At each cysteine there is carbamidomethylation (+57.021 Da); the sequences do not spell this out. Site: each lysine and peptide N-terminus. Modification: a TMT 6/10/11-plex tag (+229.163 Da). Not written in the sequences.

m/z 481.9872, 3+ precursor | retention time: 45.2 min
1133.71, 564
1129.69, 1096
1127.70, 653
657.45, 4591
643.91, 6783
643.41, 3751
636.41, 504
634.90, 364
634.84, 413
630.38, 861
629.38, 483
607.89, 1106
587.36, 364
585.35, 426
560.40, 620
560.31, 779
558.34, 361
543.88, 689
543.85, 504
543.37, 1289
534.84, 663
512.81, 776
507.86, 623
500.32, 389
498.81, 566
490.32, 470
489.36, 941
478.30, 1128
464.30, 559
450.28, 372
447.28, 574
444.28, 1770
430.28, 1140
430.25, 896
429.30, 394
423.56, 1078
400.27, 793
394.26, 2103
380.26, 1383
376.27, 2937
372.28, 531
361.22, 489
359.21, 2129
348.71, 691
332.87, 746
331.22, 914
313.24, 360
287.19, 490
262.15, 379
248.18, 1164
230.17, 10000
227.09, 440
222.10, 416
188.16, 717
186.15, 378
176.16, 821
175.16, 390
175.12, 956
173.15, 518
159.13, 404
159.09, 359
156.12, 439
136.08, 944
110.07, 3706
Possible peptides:
1) EAKPALK (confidence 0.99)
Modifications: only the fixed ones
Chemical formula: C58[13C]12H121N12[15N]3O16
Calculated monoisotopic mass: 1442.9429 Da
Mass error: -2.2 ppm
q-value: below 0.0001
Protein's organism: Mus musculus
Observed mass: 1442.940 Da
Order taken from the database: none
Peak assignments: y1 +K at 376.27 | y2 +L at 489.36 | y3 +A at 560.40 | y4 +P at 657.45 | y5^2 +K at 507.86 | y6^2 +A at 543.37 | b1 +E at 359.21 | b2 +A at 430.25 | b3^2 +K at 394.26 | b5^2 +PA at 478.30 | b6^2 +L at 534.84 | a1 at 331.22 | whole tag at 230.17

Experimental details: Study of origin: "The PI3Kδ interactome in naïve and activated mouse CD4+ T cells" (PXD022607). Organism(s): Mus musculus. Sample details: material: CD4+ T cell blasts; extract: streptavidin affinity purification; mixed: p110δ-AviTag vs control pull-down, unstimulated vs TCR-stimulated. Proteins were cut into peptides with trypsin. Fragmentation was carried out by HCD, with Q Exactive Plus as the instrument.